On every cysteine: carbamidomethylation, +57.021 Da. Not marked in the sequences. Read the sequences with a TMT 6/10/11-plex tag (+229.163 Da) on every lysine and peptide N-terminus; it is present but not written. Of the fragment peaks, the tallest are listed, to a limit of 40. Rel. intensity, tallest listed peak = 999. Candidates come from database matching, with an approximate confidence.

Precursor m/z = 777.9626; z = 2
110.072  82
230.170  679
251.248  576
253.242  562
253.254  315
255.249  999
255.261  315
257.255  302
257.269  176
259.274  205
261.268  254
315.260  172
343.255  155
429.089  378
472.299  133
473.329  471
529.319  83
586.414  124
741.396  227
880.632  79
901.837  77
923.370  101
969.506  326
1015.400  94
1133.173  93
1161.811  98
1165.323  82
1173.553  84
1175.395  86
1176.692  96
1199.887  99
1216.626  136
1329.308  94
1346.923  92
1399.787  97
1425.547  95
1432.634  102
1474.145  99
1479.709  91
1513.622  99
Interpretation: IEGPDIDLPK (very strong, 99%)
Precursor mass error: +2.3 ppm; Explained intensity: 28%; Cleavages seen: 6 of 9; Species: Cyprinodon variegatus
What each peak is: 230.170 is tag ion | 473.329 is y2 | 969.506 is b7 | 741.396 is b5 | 315.260 is a1 | 343.255 is b1 | 472.299 is b2 | 586.414 is y3 | 529.319 is b3

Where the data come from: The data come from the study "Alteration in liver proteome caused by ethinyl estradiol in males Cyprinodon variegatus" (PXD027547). Species sampled: Cyprinodon variegatus. Experimental condition: run type: fraction series; material: liver; sex: male; TMT mix: 5 ethinyl estradiol 100 ng/L pools and 5 solvent control (DMSO) pools; time: 7 days exposure. Protease: trypsin. Instrument | LTQ Orbitrap Elite.